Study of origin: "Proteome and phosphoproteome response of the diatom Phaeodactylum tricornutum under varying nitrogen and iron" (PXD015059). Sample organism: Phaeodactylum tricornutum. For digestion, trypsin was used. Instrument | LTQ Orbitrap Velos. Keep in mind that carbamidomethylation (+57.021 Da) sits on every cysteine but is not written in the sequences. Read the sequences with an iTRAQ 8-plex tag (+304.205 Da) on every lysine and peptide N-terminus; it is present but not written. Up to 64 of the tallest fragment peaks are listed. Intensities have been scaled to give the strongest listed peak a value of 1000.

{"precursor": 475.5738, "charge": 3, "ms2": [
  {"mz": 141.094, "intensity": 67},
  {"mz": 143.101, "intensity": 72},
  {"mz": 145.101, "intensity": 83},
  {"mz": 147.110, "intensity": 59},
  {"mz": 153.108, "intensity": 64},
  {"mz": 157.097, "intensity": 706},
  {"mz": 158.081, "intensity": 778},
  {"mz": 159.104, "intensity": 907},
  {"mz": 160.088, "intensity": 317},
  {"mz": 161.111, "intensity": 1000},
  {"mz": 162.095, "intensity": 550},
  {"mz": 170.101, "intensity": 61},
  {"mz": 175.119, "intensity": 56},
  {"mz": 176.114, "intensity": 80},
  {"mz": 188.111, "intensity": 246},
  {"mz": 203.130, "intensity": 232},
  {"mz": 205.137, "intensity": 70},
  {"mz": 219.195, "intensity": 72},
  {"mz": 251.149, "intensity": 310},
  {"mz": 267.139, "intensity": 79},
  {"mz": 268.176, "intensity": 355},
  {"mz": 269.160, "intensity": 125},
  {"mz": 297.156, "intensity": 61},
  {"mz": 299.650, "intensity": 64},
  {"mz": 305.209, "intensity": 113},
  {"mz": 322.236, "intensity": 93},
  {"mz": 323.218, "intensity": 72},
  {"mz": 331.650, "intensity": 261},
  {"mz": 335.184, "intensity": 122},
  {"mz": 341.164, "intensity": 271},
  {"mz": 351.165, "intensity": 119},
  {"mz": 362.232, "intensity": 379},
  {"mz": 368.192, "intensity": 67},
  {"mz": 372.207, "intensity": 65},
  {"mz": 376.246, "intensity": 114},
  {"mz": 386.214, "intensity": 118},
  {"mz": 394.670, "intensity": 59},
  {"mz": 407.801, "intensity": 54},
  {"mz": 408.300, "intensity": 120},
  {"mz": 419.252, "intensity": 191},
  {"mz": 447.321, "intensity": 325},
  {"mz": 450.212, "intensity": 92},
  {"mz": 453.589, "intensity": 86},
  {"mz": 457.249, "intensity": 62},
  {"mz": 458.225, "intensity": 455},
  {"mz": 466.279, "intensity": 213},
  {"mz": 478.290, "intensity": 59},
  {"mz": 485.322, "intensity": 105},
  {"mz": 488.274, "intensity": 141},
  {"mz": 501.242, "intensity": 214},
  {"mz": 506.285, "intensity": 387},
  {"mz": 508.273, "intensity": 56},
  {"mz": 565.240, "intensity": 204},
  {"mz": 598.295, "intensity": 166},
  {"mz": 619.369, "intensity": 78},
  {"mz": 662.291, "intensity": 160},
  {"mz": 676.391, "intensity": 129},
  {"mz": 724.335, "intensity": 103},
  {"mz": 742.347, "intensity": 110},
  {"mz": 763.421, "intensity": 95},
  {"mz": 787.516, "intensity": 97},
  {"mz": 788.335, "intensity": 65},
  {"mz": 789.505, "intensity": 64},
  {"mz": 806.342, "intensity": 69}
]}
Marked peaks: 175.119 y1 +R, 450.212 y4 +GAM[+15.9949], 565.240 y5 +N[+0.9840], 662.291 y6 +P, 331.650 y6²⁺, 806.342 y8 +GS, 419.252 b1 +N, 506.285 b2 +S, 619.369 b3 +L, 676.391 b4 +G, 763.421 b5 +S, 386.214 y4-CH4SO, 501.242 y5-CH4SO, 598.295 y6-CH4SO, 299.650 y6-CH4SO²⁺, 742.347 y8-CH4SO, 788.335 y8-H2O, 394.670 y8-H2O²⁺, 488.274 b2-H2O, 478.290 a2, 305.209 intact tag
Peptide: NSLGSPN[+0.9840]GAM[+15.9949]R, secure, 98%
Chemical formula: C50[13C]7H97N18[15N]O21S
Calculated mass: 1423.7032 Da
Error: -2.6 ppm
Protein: Isocitrate dehydrogenase [NAD(+)] 1, mitochondrial (IDH1, B7G620)
Species: Phaeodactylum tricornutum
Neutral mass: 1423.700 Da
Order not fixed by the main ion series: G8-M10